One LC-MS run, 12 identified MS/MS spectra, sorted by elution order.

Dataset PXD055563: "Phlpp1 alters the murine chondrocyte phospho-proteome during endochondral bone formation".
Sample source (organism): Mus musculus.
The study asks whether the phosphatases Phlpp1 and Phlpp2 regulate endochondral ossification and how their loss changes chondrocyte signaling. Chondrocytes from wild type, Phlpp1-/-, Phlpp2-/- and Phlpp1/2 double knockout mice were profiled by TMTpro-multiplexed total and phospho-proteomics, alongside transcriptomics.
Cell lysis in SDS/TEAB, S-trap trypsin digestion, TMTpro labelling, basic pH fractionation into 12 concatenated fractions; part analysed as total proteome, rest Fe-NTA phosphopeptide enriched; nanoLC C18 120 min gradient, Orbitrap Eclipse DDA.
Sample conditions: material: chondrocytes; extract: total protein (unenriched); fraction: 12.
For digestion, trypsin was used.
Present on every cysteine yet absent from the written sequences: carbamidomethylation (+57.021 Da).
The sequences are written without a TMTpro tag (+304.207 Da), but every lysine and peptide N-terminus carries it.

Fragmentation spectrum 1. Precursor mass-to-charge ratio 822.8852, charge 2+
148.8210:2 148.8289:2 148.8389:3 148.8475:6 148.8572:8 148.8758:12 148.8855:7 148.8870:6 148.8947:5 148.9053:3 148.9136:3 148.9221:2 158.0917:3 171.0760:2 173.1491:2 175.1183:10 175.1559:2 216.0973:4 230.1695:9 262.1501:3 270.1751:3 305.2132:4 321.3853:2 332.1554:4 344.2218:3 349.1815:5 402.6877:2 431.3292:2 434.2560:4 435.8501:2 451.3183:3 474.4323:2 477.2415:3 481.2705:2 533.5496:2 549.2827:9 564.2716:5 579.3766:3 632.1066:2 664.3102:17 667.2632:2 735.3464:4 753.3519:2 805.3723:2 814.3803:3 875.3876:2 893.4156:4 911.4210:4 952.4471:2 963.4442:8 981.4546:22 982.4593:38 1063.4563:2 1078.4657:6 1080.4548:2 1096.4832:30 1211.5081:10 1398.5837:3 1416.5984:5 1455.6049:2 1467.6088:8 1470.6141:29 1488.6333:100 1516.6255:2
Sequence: EDDASASTSQSSR, probability 99%
Interpreted peaks:
148.8210 2 none
148.8289 2 none
148.8389 3 none
148.8475 6 none
148.8572 8 none
148.8758 12 none
148.8855 7 none
148.8870 6 none
148.8947 5 none
148.9053 3 none
148.9136 3 none
148.9221 2 none
158.0917 3 y(1)-NH3
171.0760 2 none
173.1491 2 none
175.1183 10 y(1)
175.1559 2 none
216.0973 4 none
230.1695 9 none
262.1501 3 y(2)
270.1751 3 none
305.2132 4 cleaved tag
321.3853 2 none
332.1554 4 y(3)-NH3
344.2218 3 none
349.1815 5 y(3)
402.6877 2 none
431.3292 2 none
434.2560 4 b(1)
435.8501 2 none
451.3183 3 none
474.4323 2 none
477.2415 3 y(4)
481.2705 2 none
533.5496 2 none
549.2827 9 b(2)
564.2716 5 y(5)
579.3766 3 none
632.1066 2 none
664.3102 17 b(3)
667.2632 2 none
735.3464 4 b(4)
753.3519 2 none
805.3723 2 y(8)-H2O
814.3803 3 none
875.3876 2 none
893.4156 4 b(6)
911.4210 4 none
952.4471 2 none
963.4442 8 y(10)-H2O
981.4546 22 y(10)
982.4593 38 none
1063.4563 2 none
1078.4657 6 y(11)-H2O
1080.4548 2 none
1096.4832 30 y(11)
1211.5081 10 y(12)
1398.5837 3 none
1416.5984 5 none
1455.6049 2 none
1467.6088 8 none
1470.6141 29 none
1488.6333 100 none
1516.6255 2 none

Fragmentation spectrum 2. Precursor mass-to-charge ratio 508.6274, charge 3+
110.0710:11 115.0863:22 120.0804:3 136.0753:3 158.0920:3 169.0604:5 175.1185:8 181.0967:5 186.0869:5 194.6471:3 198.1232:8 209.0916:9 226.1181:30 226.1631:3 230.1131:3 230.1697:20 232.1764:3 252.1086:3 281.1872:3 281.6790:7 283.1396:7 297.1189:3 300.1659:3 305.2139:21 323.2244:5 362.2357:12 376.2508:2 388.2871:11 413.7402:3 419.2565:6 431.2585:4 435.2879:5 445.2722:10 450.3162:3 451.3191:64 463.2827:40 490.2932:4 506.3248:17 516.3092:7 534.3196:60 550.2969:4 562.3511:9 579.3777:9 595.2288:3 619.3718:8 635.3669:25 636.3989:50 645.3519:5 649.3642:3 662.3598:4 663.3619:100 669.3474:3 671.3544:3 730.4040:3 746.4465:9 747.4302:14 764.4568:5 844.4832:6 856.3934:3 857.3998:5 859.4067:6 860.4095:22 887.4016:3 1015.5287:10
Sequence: GTAEPQGQK, probability 99%
Interpreted peaks:
110.0710 11 none
115.0863 22 none
120.0804 3 none
136.0753 3 none
158.0920 3 int QG-CO
169.0604 5 none
175.1185 8 none
181.0967 5 none
186.0869 5 int QG
194.6471 3 none
198.1232 8 int PQ-CO
209.0916 9 none
226.1181 30 int PQ
226.1631 3 y(1) 2+
230.1131 3 none
230.1697 20 none
232.1764 3 none
252.1086 3 none
281.1872 3 none
281.6790 7 y(2)-NH3 2+
283.1396 7 int PQG
297.1189 3 none
300.1659 3 none
305.2139 21 cleaved tag
323.2244 5 none
362.2357 12 b(1)
376.2508 2 none
388.2871 11 none
413.7402 3 none
419.2565 6 none
431.2585 4 y(5) 2+
435.2879 5 a(2)
445.2722 10 b(2)-H2O
450.3162 3 none
451.3191 64 y(1)
463.2827 40 b(2)
490.2932 4 none
506.3248 17 a(3)
516.3092 7 b(3)-H2O
534.3196 60 b(3)
550.2969 4 none
562.3511 9 y(2)-NH3
579.3777 9 y(2)
595.2288 3 none
619.3718 8 y(3)-NH3
635.3669 25 a(4)
636.3989 50 y(3)
645.3519 5 b(4)-H2O
649.3642 3 none
662.3598 4 none
663.3619 100 b(4)
669.3474 3 none
671.3544 3 none
730.4040 3 none
746.4465 9 y(4)-H2O
747.4302 14 y(4)-NH3
764.4568 5 y(4)
844.4832 6 y(5)-NH3
856.3934 3 none
857.3998 5 none
859.4067 6 none
860.4095 22 none
887.4016 3 none
1015.5287 10 none

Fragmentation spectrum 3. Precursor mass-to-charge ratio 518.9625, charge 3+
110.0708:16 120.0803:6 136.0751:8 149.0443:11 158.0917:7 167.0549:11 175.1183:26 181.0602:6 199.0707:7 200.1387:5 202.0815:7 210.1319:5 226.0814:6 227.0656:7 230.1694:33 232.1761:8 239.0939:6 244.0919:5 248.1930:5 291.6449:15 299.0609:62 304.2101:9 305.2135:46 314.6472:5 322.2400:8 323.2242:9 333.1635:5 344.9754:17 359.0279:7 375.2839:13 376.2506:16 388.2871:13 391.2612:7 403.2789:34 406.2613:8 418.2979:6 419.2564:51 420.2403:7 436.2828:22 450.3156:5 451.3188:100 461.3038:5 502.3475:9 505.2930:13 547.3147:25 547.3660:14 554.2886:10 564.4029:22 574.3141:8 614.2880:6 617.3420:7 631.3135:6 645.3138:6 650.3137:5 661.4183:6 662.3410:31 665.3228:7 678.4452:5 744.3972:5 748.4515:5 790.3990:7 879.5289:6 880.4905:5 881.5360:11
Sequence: NQDQSNLK, probability 99%
Interpreted peaks:
110.0708 16 none
120.0803 6 none
136.0751 8 none
149.0443 11 none
158.0917 7 none
167.0549 11 none
175.1183 26 none
181.0602 6 none
199.0707 7 none
200.1387 5 none
202.0815 7 none
210.1319 5 none
226.0814 6 none
227.0656 7 none
230.1694 33 none
232.1761 8 none
239.0939 6 none
244.0919 5 none
248.1930 5 none
291.6449 15 none
299.0609 62 none
304.2101 9 none
305.2135 46 cleaved tag
314.6472 5 none
322.2400 8 none
323.2242 9 none
333.1635 5 none
344.9754 17 none
359.0279 7 none
375.2839 13 none
376.2506 16 none
388.2871 13 none
391.2612 7 a(1)
403.2789 34 none
406.2613 8 none
418.2979 6 none
419.2564 51 b(1)
420.2403 7 none
436.2828 22 none
450.3156 5 none
451.3188 100 y(1)
461.3038 5 none
502.3475 9 none
505.2930 13 none
547.3147 25 b(2)
547.3660 14 none
554.2886 10 none
564.4029 22 y(2)
574.3141 8 none
614.2880 6 none
617.3420 7 none
631.3135 6 none
645.3138 6 b(3)-NH3
650.3137 5 none
661.4183 6 y(3)-NH3
662.3410 31 b(3)
665.3228 7 none
678.4452 5 y(3)
744.3972 5 none
748.4515 5 y(4)-NH3
790.3990 7 b(4)
879.5289 6 none
880.4905 5 none
881.5360 11 none

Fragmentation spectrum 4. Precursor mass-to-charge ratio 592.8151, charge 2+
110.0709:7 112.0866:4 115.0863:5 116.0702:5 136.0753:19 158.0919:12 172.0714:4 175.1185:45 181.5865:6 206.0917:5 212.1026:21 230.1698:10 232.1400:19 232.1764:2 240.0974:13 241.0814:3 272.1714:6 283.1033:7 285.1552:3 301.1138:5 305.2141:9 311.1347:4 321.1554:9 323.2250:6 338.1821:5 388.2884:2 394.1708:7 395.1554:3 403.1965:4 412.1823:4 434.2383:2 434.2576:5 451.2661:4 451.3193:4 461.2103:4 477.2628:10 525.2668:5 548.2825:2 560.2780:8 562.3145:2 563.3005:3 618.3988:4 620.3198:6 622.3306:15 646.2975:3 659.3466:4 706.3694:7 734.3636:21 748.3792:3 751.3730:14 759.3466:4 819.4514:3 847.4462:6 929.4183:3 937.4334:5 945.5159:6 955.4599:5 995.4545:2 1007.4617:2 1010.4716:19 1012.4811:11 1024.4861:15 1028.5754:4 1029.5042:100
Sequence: EEGNLYR, probability 99%
Interpreted peaks:
110.0709 7 none
112.0866 4 imm R-NH3
115.0863 5 none
116.0702 5 none
136.0753 19 imm Y
158.0919 12 y(1)-NH3
172.0714 4 none
175.1185 45 y(1)
181.5865 6 none
206.0917 5 none
212.1026 21 none
230.1698 10 none
232.1400 19 none
232.1764 2 none
240.0974 13 none
241.0814 3 none
272.1714 6 none
283.1033 7 int EGN-H2O
285.1552 3 int GNL
301.1138 5 int EGN
305.2141 9 cleaved tag
311.1347 4 none
321.1554 9 y(2)-NH3
323.2250 6 none
338.1821 5 y(2)
388.2884 2 none
394.1708 7 none
395.1554 3 none
403.1965 4 none
412.1823 4 none
434.2383 2 y(3)-NH3
434.2576 5 b(1)
451.2661 4 y(3)
451.3193 4 none
461.2103 4 none
477.2628 10 none
525.2668 5 none
548.2825 2 y(4)-NH3
560.2780 8 none
562.3145 2 none
563.3005 3 b(2)
618.3988 4 none
620.3198 6 b(3)
622.3306 15 y(5)
646.2975 3 none
659.3466 4 none
706.3694 7 a(4)
734.3636 21 b(4)
748.3792 3 none
751.3730 14 y(6)
759.3466 4 none
819.4514 3 a(5)
847.4462 6 b(5)
929.4183 3 none
937.4334 5 none
945.5159 6 none
955.4599 5 none
995.4545 2 none
1007.4617 2 none
1010.4716 19 none
1012.4811 11 none
1024.4861 15 none
1028.5754 4 none
1029.5042 100 none

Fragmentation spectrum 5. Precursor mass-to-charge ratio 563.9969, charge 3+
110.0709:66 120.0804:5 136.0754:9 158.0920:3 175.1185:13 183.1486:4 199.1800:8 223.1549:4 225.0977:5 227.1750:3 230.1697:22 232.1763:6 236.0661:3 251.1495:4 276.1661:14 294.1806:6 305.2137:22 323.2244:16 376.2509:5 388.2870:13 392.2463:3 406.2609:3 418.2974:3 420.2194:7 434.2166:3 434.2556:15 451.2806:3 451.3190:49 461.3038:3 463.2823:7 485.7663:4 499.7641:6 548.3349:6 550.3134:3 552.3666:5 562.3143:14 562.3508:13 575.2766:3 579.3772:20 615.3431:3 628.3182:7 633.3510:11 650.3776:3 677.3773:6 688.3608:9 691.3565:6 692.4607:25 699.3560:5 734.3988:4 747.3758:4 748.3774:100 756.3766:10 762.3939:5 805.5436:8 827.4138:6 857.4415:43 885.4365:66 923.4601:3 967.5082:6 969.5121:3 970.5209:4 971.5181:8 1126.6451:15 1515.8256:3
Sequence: EQADHLLQK, probability 99%
Interpreted peaks:
110.0709 66 imm H
120.0804 5 none
136.0754 9 none
158.0920 3 none
175.1185 13 none
183.1486 4 none
199.1800 8 int LL-CO
223.1549 4 int HL-CO
225.0977 5 none
227.1750 3 int LL
230.1697 22 none
232.1763 6 none
236.0661 3 none
251.1495 4 int HL
276.1661 14 none
294.1806 6 none
305.2137 22 cleaved tag
323.2244 16 none
376.2509 5 none
388.2870 13 none
392.2463 3 none
406.2609 3 a(1)
418.2974 3 none
420.2194 7 none
434.2166 3 b(5)-H2O 2+
434.2556 15 b(1)
451.2806 3 none
451.3190 49 y(1)
461.3038 3 none
463.2823 7 none
485.7663 4 none
499.7641 6 b(6) 2+
548.3349 6 none
550.3134 3 none
552.3666 5 none
562.3143 14 b(2)
562.3508 13 y(2)-NH3
575.2766 3 none
579.3772 20 y(2)
615.3431 3 b(3)-H2O
628.3182 7 none
633.3510 11 b(3)
650.3776 3 none
677.3773 6 none
688.3608 9 none
691.3565 6 none
692.4607 25 y(3)
699.3560 5 none
734.3988 4 none
747.3758 4 none
748.3774 100 b(4)
756.3766 10 none
762.3939 5 none
805.5436 8 y(4)
827.4138 6 none
857.4415 43 a(5)
885.4365 66 b(5)
923.4601 3 none
967.5082 6 none
969.5121 3 none
970.5209 4 none
971.5181 8 none
1126.6451 15 none
1515.8256 3 none

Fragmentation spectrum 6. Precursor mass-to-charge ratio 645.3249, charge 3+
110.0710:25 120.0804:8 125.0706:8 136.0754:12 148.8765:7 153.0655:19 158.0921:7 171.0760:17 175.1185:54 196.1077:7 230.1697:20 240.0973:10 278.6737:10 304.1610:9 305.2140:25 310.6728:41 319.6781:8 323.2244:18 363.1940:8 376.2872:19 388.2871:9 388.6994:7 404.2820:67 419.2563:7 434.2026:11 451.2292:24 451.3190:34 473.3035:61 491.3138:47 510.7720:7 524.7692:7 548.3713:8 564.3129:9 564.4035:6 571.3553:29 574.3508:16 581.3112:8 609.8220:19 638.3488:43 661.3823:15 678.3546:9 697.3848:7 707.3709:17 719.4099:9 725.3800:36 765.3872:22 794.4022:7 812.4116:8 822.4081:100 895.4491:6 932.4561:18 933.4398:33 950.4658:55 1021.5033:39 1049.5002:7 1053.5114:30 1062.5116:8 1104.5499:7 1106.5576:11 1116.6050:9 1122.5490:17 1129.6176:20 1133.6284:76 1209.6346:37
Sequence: VSM(+15.99)SSTAQGSNIFER, probability 99%
Interpreted peaks:
110.0710 25 none
120.0804 8 imm F
125.0706 8 none
136.0754 12 none
148.8765 7 none
153.0655 19 none
158.0921 7 y(1)-NH3
171.0760 17 none
175.1185 54 y(1)
196.1077 7 none
230.1697 20 none
240.0973 10 none
278.6737 10 none
304.1610 9 y(2)
305.2140 25 cleaved tag
310.6728 41 none
319.6781 8 none
323.2244 18 none
363.1940 8 none
376.2872 19 a(1)
388.2871 9 none
388.6994 7 none
404.2820 67 b(1)
419.2563 7 none
434.2026 11 y(3)-NH3
451.2292 24 y(3)
451.3190 34 none
473.3035 61 b(2)-H2O
491.3138 47 b(2)
510.7720 7 none
524.7692 7 none
548.3713 8 none
564.3129 9 y(4)
564.4035 6 none
571.3553 29 none
574.3508 16 b(3)-CH4SO
581.3112 8 none
609.8220 19 none
638.3488 43 b(3)
661.3823 15 b(4)-CH4SO
678.3546 9 y(5)
697.3848 7 a(4)
707.3709 17 b(4)-H2O
719.4099 9 none
725.3800 36 b(4)
765.3872 22 y(6)
794.4022 7 b(5)-H2O
812.4116 8 b(5)
822.4081 100 y(7)
895.4491 6 b(6)-H2O
932.4561 18 y(8)-H2O
933.4398 33 y(8)-NH3
950.4658 55 y(8)
1021.5033 39 y(9)
1049.5002 7 none
1053.5114 30 none
1062.5116 8 none
1104.5499 7 y(10)-H2O
1106.5576 11 none
1116.6050 9 none
1122.5490 17 y(10)
1129.6176 20 none
1133.6284 76 none
1209.6346 37 none

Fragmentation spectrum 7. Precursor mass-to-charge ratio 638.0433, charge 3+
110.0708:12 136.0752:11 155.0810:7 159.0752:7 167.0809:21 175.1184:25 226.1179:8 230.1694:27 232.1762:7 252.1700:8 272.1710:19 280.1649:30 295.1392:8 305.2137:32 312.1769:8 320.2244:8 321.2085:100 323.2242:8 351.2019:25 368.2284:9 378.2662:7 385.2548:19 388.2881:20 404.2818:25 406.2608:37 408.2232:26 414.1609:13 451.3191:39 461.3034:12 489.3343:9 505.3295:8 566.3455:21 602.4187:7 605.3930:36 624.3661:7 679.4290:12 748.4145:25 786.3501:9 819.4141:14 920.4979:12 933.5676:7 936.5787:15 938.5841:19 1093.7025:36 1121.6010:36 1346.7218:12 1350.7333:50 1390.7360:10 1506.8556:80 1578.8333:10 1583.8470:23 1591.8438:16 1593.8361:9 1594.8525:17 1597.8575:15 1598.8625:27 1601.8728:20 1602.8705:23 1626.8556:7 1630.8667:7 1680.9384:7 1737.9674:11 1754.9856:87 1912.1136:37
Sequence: TPSNDLYKPLR, probability 90%
Interpreted peaks:
110.0708 12 none
136.0752 11 imm Y
155.0810 7 none
159.0752 7 none
167.0809 21 none
175.1184 25 y(1)
226.1179 8 none
230.1694 27 none
232.1762 7 none
252.1700 8 none
272.1710 19 none
280.1649 30 none
295.1392 8 none
305.2137 32 cleaved tag
312.1769 8 none
320.2244 8 none
321.2085 100 none
323.2242 8 none
351.2019 25 none
368.2284 9 y(3)-NH3
378.2662 7 a(1)
385.2548 19 y(3)
388.2881 20 none
404.2818 25 none
406.2608 37 b(1)
408.2232 26 none
414.1609 13 none
451.3191 39 none
461.3034 12 none
489.3343 9 none
505.3295 8 none
566.3455 21 none
602.4187 7 none
605.3930 36 none
624.3661 7 none
679.4290 12 none
748.4145 25 none
786.3501 9 none
819.4141 14 b(5)
920.4979 12 none
933.5676 7 none
936.5787 15 none
938.5841 19 none
1093.7025 36 y(6)
1121.6010 36 none
1346.7218 12 none
1350.7333 50 none
1390.7360 10 none
1506.8556 80 y(10)
1578.8333 10 none
1583.8470 23 none
1591.8438 16 none
1593.8361 9 none
1594.8525 17 none
1597.8575 15 none
1598.8625 27 none
1601.8728 20 none
1602.8705 23 none
1626.8556 7 none
1630.8667 7 none
1680.9384 7 none
1737.9674 11 none
1754.9856 87 none
1912.1136 37 parent

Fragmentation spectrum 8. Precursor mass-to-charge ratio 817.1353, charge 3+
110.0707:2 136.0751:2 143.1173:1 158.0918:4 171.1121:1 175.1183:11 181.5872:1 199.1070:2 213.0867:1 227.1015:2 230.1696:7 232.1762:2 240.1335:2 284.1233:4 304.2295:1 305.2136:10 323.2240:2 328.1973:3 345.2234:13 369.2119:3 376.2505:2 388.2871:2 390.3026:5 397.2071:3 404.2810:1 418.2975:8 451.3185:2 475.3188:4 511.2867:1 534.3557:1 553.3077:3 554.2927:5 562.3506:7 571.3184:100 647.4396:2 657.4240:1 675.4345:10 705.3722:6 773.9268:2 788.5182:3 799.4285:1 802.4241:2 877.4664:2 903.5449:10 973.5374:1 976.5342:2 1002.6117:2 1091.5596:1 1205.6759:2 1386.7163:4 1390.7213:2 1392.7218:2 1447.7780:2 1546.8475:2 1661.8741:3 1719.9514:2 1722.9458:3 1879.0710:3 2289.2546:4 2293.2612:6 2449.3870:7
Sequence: IGSLIDVNQSKDPEGLR, probability 99%
Interpreted peaks:
110.0707 2 none
136.0751 2 none
143.1173 1 int GL-CO
158.0918 4 y(1)-NH3
171.1121 1 int GL
175.1183 11 y(1)
181.5872 1 none
199.1070 2 int PE-CO
213.0867 1 int DP
227.1015 2 int PE
230.1696 7 none
232.1762 2 none
240.1335 2 none
284.1233 4 int PEG
304.2295 1 none
305.2136 10 cleaved tag
323.2240 2 none
328.1973 3 y(3)-NH3
345.2234 13 y(3)
369.2119 3 none
376.2505 2 none
388.2871 2 none
390.3026 5 a(1)
397.2071 3 int PEGL
404.2810 1 none
418.2975 8 b(1)
451.3185 2 none
475.3188 4 b(2)
511.2867 1 none
534.3557 1 a(3)
553.3077 3 y(5)-H2O
554.2927 5 y(5)-NH3
562.3506 7 b(3)
571.3184 100 y(5)
647.4396 2 a(4)
657.4240 1 b(4)-H2O
675.4345 10 b(4)
705.3722 6 none
773.9268 2 y(11) 2+
788.5182 3 b(5)
799.4285 1 none
802.4241 2 none
877.4664 2 none
903.5449 10 b(6)
973.5374 1 none
976.5342 2 none
1002.6117 2 b(7)
1091.5596 1 none
1205.6759 2 y(8)
1386.7163 4 none
1390.7213 2 none
1392.7218 2 none
1447.7780 2 y(10)
1546.8475 2 y(11)
1661.8741 3 y(12)
1719.9514 2 none
1722.9458 3 none
1879.0710 3 b(12)
2289.2546 4 none
2293.2612 6 none
2449.3870 7 parent

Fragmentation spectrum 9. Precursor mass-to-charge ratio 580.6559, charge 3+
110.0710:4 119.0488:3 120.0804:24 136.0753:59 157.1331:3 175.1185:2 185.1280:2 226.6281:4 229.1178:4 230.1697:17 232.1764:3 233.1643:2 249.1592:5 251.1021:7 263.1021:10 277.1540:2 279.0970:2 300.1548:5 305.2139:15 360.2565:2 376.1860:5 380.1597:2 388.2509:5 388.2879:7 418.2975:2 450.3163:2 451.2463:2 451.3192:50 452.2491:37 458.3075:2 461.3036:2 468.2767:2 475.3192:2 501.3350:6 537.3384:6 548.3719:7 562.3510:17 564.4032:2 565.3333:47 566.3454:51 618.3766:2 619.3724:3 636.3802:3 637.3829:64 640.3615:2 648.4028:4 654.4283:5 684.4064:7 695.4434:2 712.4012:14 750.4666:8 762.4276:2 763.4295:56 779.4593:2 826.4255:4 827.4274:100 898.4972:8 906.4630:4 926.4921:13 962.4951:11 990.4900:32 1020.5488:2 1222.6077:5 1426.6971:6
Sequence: M(+15.99)LFDYLADK, probability 99%
Interpreted peaks:
110.0710 4 none
119.0488 3 none
120.0804 24 imm F
136.0753 59 imm Y
157.1331 3 int LA-CO
175.1185 2 none
185.1280 2 int LA
226.6281 4 none
229.1178 4 none
230.1697 17 none
232.1764 3 none
233.1643 2 none
249.1592 5 int YL-CO
251.1021 7 int DY-CO
263.1021 10 int FD
277.1540 2 int YL
279.0970 2 int DY
300.1548 5 int LAD
305.2139 15 cleaved tag
360.2565 2 none
376.1860 5 int LFD
380.1597 2 none
388.2509 5 none
388.2879 7 none
418.2975 2 none
450.3163 2 none
451.2463 2 none
451.3192 50 y(1)
452.2491 37 b(1)
458.3075 2 none
461.3036 2 none
468.2767 2 none
475.3192 2 none
501.3350 6 b(2)-CH4SO
537.3384 6 a(2)
548.3719 7 none
562.3510 17 none
564.4032 2 none
565.3333 47 b(2)
566.3454 51 y(2)
618.3766 2 none
619.3724 3 y(3)-H2O
636.3802 3 none
637.3829 64 y(3)
640.3615 2 none
648.4028 4 b(3)-CH4SO
654.4283 5 none
684.4064 7 a(3)
695.4434 2 none
712.4012 14 b(3)
750.4666 8 y(4)
762.4276 2 none
763.4295 56 b(4)-CH4SO
779.4593 2 none
826.4255 4 none
827.4274 100 b(4)
898.4972 8 none
906.4630 4 none
926.4921 13 b(5)-CH4SO
962.4951 11 a(5)
990.4900 32 b(5)
1020.5488 2 none
1222.6077 5 none
1426.6971 6 none

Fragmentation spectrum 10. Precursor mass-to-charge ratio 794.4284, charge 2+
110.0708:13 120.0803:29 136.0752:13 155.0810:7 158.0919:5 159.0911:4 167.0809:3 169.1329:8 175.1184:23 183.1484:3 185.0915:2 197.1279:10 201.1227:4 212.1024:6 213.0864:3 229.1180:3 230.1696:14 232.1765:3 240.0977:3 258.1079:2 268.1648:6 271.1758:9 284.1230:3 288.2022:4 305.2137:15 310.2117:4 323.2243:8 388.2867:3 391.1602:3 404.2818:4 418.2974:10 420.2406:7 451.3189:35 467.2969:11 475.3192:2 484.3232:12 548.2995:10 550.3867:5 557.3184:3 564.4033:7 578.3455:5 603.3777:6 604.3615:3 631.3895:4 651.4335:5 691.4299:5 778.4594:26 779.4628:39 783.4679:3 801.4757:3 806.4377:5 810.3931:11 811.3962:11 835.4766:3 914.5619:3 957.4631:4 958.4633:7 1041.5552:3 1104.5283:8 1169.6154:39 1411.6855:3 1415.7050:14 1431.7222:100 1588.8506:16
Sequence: DGAFDFFPVLR, probability 99%
Interpreted peaks:
110.0708 13 none
120.0803 29 imm F
136.0752 13 none
155.0810 7 none
158.0919 5 y(1)-NH3
159.0911 4 none
167.0809 3 none
169.1329 8 none
175.1184 23 y(1)
183.1484 3 none
185.0915 2 none
197.1279 10 none
201.1227 4 none
212.1024 6 none
213.0864 3 none
229.1180 3 none
230.1696 14 none
232.1765 3 none
240.0977 3 none
258.1079 2 none
268.1648 6 none
271.1758 9 y(2)-NH3
284.1230 3 none
288.2022 4 y(2)
305.2137 15 cleaved tag
310.2117 4 int PVL
323.2243 8 none
388.2867 3 none
391.1602 3 int GAFD
404.2818 4 none
418.2974 10 none
420.2406 7 b(1)
451.3189 35 none
467.2969 11 y(4)-NH3
475.3192 2 none
484.3232 12 y(4)
548.2995 10 b(3)
550.3867 5 none
557.3184 3 none
564.4033 7 none
578.3455 5 none
603.3777 6 none
604.3615 3 none
631.3895 4 y(5)
651.4335 5 none
691.4299 5 none
778.4594 26 y(6)
779.4628 39 none
783.4679 3 none
801.4757 3 none
806.4377 5 none
810.3931 11 b(5)
811.3962 11 none
835.4766 3 none
914.5619 3 none
957.4631 4 b(6)
958.4633 7 none
1041.5552 3 none
1104.5283 8 b(7)
1169.6154 39 none
1411.6855 3 none
1415.7050 14 none
1431.7222 100 none
1588.8506 16 none

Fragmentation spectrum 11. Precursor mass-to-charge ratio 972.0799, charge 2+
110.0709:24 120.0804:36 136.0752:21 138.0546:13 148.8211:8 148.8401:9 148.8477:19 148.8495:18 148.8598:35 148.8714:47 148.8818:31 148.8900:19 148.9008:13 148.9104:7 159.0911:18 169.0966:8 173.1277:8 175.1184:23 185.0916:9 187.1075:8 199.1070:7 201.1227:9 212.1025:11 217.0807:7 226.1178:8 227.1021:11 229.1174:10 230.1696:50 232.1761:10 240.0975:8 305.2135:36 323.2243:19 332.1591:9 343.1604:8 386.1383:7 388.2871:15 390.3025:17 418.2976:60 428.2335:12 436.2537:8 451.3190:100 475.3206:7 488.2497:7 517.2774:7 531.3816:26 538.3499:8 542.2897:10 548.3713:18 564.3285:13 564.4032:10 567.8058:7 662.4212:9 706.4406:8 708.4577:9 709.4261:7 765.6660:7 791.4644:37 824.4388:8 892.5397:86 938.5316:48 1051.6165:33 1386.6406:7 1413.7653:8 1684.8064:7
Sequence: LIMEFLPSGSLK, probability 99%
Interpreted peaks:
110.0709 24 none
120.0804 36 imm F
136.0752 21 none
138.0546 13 none
148.8211 8 none
148.8401 9 none
148.8477 19 none
148.8495 18 none
148.8598 35 none
148.8714 47 none
148.8818 31 none
148.8900 19 none
148.9008 13 none
148.9104 7 none
159.0911 18 none
169.0966 8 none
173.1277 8 none
175.1184 23 none
185.0916 9 none
187.1075 8 none
199.1070 7 none
201.1227 9 none
212.1025 11 none
217.0807 7 none
226.1178 8 none
227.1021 11 none
229.1174 10 none
230.1696 50 none
232.1761 10 none
240.0975 8 none
305.2135 36 cleaved tag
323.2243 19 none
332.1591 9 none
343.1604 8 none
386.1383 7 none
388.2871 15 none
390.3025 17 a(1)
418.2976 60 b(1)
428.2335 12 none
436.2537 8 none
451.3190 100 y(1)
475.3206 7 none
488.2497 7 none
517.2774 7 none
531.3816 26 b(2)
538.3499 8 none
542.2897 10 none
548.3713 18 none
564.3285 13 none
564.4032 10 y(2)
567.8058 7 none
662.4212 9 b(3)
706.4406 8 none
708.4577 9 y(4)
709.4261 7 none
765.6660 7 none
791.4644 37 b(4)
824.4388 8 none
892.5397 86 y(6)
938.5316 48 b(5)
1051.6165 33 b(6)
1386.6406 7 none
1413.7653 8 none
1684.8064 7 none

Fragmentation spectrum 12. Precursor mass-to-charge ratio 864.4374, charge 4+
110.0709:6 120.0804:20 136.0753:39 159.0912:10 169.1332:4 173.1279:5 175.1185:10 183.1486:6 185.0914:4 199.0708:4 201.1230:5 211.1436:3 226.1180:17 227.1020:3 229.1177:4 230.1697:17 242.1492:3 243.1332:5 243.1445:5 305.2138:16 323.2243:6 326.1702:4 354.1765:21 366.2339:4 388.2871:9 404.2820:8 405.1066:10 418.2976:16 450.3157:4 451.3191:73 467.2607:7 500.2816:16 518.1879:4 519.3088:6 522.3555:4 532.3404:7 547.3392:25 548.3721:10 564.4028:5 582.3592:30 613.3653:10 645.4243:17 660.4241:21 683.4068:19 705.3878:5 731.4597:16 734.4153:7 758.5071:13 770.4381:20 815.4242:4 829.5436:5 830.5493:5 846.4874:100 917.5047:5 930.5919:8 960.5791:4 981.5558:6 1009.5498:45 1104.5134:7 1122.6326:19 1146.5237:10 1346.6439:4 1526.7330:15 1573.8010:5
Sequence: LELADYLCEDPQQLSLEDTFSTMK, probability 99%
Interpreted peaks:
110.0709 6 none
120.0804 20 imm F
136.0753 39 imm Y
159.0912 10 none
169.1332 4 none
173.1279 5 int LS-CO
175.1185 10 none
183.1486 6 none
185.0914 4 none
199.0708 4 none
201.1230 5 int LS
211.1436 3 none
226.1180 17 int PQ
227.1020 3 none
229.1177 4 none
230.1697 17 none
242.1492 3 int QL
243.1332 5 int EL
243.1445 5 none
305.2138 16 cleaved tag
323.2243 6 none
326.1702 4 none
354.1765 21 int PQQ
366.2339 4 none
388.2871 9 none
404.2820 8 none
405.1066 10 int CED
418.2976 16 b(1)
450.3157 4 none
451.3191 73 y(1)
467.2607 7 int PQQL
500.2816 16 none
518.1879 4 int LCED
519.3088 6 none
522.3555 4 none
532.3404 7 none
547.3392 25 b(2)
548.3721 10 none
564.4028 5 none
582.3592 30 y(2)
613.3653 10 none
645.4243 17 none
660.4241 21 b(3)
683.4068 19 y(3)
705.3878 5 none
731.4597 16 b(4)
734.4153 7 none
758.5071 13 none
770.4381 20 y(4)
815.4242 4 none
829.5436 5 none
830.5493 5 none
846.4874 100 b(5)
917.5047 5 y(5)
930.5919 8 none
960.5791 4 none
981.5558 6 a(6)
1009.5498 45 b(6)
1104.5134 7 none
1122.6326 19 b(7)
1146.5237 10 none
1346.6439 4 none
1526.7330 15 b(10)
1573.8010 5 none
Further peaks fit a co-eluting peptide: VQLLATWQELCQSDLPLDR, 3+, precursor 863.79. Ions: 175.1185 y(1); 500.2816 y(4); 532.3404 b(2); 613.3653 y(5); 645.4243 b(3); 758.5071 b(4); 815.4242 y(7); 829.5436 b(5); 930.5919 b(6)